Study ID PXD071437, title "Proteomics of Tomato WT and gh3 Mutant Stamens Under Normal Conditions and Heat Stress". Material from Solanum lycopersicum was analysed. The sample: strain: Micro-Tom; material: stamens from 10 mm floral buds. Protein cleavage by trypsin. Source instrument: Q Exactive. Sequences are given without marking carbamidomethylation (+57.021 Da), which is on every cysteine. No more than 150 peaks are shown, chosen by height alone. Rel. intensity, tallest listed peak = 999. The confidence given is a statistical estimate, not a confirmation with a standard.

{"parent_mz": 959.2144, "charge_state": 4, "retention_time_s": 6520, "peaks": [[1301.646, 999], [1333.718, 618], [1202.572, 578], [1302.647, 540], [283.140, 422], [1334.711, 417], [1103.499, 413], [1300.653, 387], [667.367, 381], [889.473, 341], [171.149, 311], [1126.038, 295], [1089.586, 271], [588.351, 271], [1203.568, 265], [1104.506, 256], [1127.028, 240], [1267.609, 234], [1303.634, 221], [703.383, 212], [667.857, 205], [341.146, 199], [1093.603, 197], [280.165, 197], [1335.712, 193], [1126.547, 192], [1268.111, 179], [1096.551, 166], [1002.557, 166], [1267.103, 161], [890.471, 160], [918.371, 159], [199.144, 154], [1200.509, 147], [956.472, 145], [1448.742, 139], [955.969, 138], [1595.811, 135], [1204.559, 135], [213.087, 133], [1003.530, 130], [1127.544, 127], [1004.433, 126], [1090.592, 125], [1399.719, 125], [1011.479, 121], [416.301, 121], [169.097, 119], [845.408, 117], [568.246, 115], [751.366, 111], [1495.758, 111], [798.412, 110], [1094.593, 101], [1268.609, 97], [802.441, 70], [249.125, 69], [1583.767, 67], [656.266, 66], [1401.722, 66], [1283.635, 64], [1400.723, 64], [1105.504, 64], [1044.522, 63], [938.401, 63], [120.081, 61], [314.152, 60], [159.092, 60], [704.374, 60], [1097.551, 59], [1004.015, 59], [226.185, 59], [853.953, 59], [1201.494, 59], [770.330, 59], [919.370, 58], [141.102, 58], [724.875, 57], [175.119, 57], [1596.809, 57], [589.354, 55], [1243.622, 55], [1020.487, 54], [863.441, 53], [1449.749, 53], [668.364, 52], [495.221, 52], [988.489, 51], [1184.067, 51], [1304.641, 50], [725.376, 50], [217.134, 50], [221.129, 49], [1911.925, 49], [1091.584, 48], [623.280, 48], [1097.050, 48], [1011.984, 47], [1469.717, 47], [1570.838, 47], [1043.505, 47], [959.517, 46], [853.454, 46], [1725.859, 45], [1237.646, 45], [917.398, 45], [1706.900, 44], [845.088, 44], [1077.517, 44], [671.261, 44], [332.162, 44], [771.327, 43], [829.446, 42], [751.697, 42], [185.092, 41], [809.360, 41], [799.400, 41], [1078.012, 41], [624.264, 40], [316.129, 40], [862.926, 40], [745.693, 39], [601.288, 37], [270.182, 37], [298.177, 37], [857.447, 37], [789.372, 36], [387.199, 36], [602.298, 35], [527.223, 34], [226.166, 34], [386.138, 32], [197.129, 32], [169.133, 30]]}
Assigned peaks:
immonium F 120.081
PA-28 internal 141.102
immonium W 159.092
PA internal 169.097
VP-28 internal 169.133
a2 171.149
y1 175.119
PD-28 internal 185.092
VP internal 197.129
b2 199.144
PD internal 213.087
PAN internal 283.140
PFS-18 internal 314.152
WE internal 316.129
PFS internal 332.162
PDQ internal 341.146
y3 416.301
PANPD internal 495.221
PDQW internal 527.223
y5 588.351
y5 13C 589.354
PANPDQ internal 623.280
PDQWE internal 656.266
y12^2+ 667.367
y6 703.383
y13^2+ 724.875
y13^2+ 13C 725.376
y14^2+ 798.412
y7 802.441
a8 829.446
y22^3+ 845.088
b8 857.447
y15^2+ 862.926
y8 889.473
y8 13C 890.471
y16^2+ 955.969
y16^2+ 13C 956.472
b9 988.489
y9 1002.557
y17-17^2+ 1011.479
y17-17^2+ 13C 1011.984
y18^2+ 1077.517
y18^2+ 13C 1078.012
y10 1089.586
y10 13C 1090.592
b10 1103.499
b10 13C 1104.506
b10 13C2 1105.504
y19^2+ 1126.038
y19^2+ 13C 1126.547
b11 1202.572
b11 13C 1203.568
y22^2+ 1267.103
y22^2+ 13C 1267.609
y22^2+ 13C2 1268.111
y22^2+ 13C3 1268.609
b12-18 1283.635
b12 1301.646
b12 13C 1302.647
y12 1333.718
y12 13C 1334.711
y12 13C2 1335.712
y13 1448.742
y13 13C 1449.749
b14 1469.717
b15 1583.767
y14 1595.811
y14 13C 1596.809
Putative IDs:
* VVSFVGMHMDVVPANPDQWEFDPFSLSVDGDKLR, 0.99
Modifications: none
Formula: C173H257N43O52S2
Theoretical neutral mass: 3832.8229 Da
Precursor error: +1.5 ppm
Share of listed intensity explained: 67%
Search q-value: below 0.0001